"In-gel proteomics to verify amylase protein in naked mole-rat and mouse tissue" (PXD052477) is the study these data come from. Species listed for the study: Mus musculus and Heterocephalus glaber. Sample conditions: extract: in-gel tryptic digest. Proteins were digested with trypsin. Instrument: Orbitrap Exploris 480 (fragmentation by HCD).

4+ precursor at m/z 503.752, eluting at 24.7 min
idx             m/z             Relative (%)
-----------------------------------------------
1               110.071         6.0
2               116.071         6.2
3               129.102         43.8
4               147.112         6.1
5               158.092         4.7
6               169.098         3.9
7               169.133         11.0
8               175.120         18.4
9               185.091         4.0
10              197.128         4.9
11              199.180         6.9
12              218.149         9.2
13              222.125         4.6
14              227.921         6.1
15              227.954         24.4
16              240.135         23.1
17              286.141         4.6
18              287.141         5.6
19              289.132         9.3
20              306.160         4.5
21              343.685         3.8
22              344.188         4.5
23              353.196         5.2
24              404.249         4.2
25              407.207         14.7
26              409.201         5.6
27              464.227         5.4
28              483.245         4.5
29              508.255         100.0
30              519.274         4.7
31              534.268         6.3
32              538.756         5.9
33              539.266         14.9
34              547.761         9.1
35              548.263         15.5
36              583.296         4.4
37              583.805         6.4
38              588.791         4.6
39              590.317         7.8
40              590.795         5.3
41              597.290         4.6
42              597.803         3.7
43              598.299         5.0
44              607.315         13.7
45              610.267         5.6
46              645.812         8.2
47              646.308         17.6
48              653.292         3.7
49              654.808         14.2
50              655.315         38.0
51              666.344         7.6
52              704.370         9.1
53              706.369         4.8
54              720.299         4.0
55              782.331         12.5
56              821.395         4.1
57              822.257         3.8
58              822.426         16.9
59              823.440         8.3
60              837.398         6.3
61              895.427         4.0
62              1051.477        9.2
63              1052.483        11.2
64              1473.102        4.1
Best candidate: EKSVQQHAGEVDPVTTMR
Estimated confidence: secure
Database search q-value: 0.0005
Taxon: Heterocephalus glaber
Precursor neutral mass: 2010.979 Da
Stretches of unproven order: E1-G9
What each peak is: 175.120 (y_1+), 306.160 (y_2+), 407.207 (y_3+), 508.255 (y_4+), 607.315 (y_5+), 704.370 (y_6+), 483.245 (b_9++), 547.761 (b_10++), 597.290 (b_11++), 654.808 (b_12++), 158.092 (y_1-NH3+), 289.132 (y_2-NH3+), 343.685 (y_6-H2O++), 240.135 (b_2-H2O+), 538.756 (b_10-H2O++), 588.791 (b_11-NH3++), 645.812 (b_12-H2O++), 646.308 (b_12-NH3++), 169.133 (internal-PV-CO), 197.128 (internal-PV), 286.141 (internal-GEV), 110.071 (immonium H)